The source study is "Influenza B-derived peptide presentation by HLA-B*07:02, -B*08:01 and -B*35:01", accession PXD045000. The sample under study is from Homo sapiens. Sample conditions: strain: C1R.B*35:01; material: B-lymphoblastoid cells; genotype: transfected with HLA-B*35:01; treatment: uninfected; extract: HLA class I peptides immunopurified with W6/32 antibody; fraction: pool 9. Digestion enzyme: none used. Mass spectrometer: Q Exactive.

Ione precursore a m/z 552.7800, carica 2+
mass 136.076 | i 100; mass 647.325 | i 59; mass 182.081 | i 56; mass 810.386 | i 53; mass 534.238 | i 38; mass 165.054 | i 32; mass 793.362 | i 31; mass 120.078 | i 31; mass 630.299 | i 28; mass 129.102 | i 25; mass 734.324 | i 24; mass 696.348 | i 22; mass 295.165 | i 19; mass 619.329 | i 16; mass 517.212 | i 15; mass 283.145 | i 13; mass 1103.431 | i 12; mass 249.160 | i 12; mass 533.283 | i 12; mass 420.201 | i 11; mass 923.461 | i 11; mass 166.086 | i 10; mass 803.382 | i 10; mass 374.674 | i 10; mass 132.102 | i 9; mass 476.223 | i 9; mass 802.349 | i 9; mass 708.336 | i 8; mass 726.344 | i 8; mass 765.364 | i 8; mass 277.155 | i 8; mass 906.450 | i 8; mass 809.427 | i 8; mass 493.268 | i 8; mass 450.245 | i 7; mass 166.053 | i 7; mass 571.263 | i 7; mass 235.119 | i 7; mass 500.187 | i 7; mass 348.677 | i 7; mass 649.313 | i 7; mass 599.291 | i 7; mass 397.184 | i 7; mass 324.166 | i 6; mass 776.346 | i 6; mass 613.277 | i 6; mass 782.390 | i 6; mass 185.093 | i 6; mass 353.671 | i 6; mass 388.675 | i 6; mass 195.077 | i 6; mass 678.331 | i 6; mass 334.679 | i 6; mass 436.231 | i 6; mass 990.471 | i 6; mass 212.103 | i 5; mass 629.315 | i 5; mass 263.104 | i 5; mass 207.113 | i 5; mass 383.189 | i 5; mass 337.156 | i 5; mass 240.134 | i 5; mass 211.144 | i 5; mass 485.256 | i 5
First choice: NPNAHIYLY
Confidence in the match: 99%
Molecular formula: C52H73N13O14; Theoretical neutral mass: 1103.5400 Da; Matched intensity: 58%; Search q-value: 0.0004; Taxon: Homo sapiens; Measured neutral mass: 1103.545 Da; Stretches of unproven order: N1-P2, N3-A4
Fragment assignments: {"136.076": "imm Y", "182.081": "y1", "195.077": "b2-NH3", "212.103": "b2", "277.155": "y2-H2O", "295.165": "y2", "324.166": "b6(2+)", "397.184": "b4", "420.201": "int PNAH", "436.231": "int NAHI", "517.212": "b5-NH3", "533.283": "int PNAHI", "534.238": "b5", "619.329": "a6", "629.315": "b6-H2O", "630.299": "b6-NH3", "647.325": "b6", "696.348": "int PNAHIY", "782.390": "a7", "793.362": "b7-NH3", "810.386": "b7", "906.450": "b8-NH3", "923.461": "b8"}